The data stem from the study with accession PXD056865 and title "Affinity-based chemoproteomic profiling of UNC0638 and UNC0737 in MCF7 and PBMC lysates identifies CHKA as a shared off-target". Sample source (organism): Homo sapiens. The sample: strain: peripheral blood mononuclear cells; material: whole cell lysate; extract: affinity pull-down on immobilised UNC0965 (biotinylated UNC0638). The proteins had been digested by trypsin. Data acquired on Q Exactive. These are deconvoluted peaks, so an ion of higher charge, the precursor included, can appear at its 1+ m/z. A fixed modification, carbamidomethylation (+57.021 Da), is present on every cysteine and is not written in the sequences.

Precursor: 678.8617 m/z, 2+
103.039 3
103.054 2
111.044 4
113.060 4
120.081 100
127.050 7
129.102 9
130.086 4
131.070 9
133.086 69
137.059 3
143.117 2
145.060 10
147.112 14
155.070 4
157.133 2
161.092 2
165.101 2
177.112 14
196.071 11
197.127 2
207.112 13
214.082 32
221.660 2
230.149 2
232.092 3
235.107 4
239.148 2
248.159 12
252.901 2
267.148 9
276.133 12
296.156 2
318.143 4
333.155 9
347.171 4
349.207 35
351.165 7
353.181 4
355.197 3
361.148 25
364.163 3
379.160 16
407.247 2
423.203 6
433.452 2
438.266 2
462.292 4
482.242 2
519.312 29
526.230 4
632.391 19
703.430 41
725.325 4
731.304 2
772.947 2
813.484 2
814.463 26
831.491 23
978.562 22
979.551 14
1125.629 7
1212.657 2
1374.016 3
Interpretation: [Carbamyl]-TSFFQALGITTK (fairly confident, 90%)
Mods: carbamylation on the N-terminus; Chemical formula: C62H97N15O19; Measured neutral mass: 1355.709 Da; Order not fixed by the main ion series: none
Marked peaks: 120.08 = imm F, 129.10 = y1-H2O, 130.09 = y1-NH3, 145.06 = b1, 147.11 = y1, 207.11 = internal SF-CO, 214.08 = b2-H2O, 230.15 = y2-H2O, 232.09 = b2, 235.11 = internal SF, 248.16 = y2, 276.13 = internal FQ, 347.17 = internal FQA, 349.21 = y3, 351.17 = a3, 361.15 = b3-H2O, 379.16 = b3, 407.25 = y8-H2O^2, 423.20 = internal FFQ, 462.29 = y4, 519.31 = y5, 526.23 = b4, 632.39 = y6, 703.43 = y7, 725.33 = b6, 813.48 = y8-H2O, 814.46 = y8-NH3, 831.49 = y8, 978.56 = y9, 1125.63 = y10, 1212.66 = y11